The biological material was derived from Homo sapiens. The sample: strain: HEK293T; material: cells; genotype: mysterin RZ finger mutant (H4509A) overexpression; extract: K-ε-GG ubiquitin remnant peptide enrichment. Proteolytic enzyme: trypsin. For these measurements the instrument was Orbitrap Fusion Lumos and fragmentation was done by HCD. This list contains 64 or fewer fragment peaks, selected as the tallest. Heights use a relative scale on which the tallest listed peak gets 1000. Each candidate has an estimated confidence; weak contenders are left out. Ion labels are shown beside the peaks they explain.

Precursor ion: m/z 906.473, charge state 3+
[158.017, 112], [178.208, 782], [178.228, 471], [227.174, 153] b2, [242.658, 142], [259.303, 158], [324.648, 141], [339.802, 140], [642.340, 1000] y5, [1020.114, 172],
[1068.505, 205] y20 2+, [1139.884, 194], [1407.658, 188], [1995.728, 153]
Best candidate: LLLK[+114.0429]SSGQSAQLLSHEPGDPPC[+57.0215]LR
How sure: 60%
Next best: n/a